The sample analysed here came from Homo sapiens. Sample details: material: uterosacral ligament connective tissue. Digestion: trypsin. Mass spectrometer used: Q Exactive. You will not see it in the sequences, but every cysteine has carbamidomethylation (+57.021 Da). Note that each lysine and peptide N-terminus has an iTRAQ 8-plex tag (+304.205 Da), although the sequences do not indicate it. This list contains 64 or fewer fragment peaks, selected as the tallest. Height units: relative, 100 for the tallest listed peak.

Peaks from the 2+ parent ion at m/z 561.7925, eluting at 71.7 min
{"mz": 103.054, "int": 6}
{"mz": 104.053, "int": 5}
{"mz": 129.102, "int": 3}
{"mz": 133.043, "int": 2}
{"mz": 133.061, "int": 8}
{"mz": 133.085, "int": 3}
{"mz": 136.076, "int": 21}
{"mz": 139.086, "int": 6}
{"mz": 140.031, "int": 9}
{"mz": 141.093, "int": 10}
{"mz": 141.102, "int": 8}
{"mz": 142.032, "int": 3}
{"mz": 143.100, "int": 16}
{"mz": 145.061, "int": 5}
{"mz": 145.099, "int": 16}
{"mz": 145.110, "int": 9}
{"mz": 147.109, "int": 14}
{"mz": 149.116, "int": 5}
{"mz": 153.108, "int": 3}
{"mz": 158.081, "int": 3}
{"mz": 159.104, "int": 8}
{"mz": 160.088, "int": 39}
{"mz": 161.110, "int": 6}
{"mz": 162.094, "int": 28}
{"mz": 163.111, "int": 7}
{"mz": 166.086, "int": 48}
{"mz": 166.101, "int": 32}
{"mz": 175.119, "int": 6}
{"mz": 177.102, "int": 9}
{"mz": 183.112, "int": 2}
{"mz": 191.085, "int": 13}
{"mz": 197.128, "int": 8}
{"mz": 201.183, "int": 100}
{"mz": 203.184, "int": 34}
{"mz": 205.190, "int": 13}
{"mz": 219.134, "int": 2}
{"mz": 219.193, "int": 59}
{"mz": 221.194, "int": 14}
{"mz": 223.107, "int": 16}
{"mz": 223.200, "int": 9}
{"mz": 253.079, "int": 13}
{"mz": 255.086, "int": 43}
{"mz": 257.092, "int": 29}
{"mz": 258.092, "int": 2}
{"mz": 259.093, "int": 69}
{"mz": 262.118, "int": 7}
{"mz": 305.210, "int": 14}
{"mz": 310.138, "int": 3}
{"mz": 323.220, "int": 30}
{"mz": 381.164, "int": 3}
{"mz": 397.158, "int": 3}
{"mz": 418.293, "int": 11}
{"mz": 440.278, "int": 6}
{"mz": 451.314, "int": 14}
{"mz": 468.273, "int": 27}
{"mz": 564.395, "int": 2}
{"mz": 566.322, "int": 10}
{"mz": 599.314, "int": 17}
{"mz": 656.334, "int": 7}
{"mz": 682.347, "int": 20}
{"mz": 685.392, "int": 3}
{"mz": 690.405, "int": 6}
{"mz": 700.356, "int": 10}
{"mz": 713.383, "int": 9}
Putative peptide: YMTISGF
Probability: 0.95
Mods: only the fixed ones
Formula: C45[13C]7H79N10[15N]O14S
Precursor mass error: -2.6 ppm
Share of listed intensity explained: 19%
Backbone bonds with an ion: 6 of 6
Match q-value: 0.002
Neutral mass: 1121.570 Da
Cleavage: one end was not made by the enzyme
Order not shown by the fragments: none
Fragment ions: [(166.086, "y1"), (223.107, "y2"), (310.138, "y3"), (468.273, "b1"), (599.314, "b2"), (700.356, "b3"), (682.347, "b3-18"), (440.278, "a1"), (104.053, "imm M"), (136.076, "imm Y"), (305.210, "whole tag")]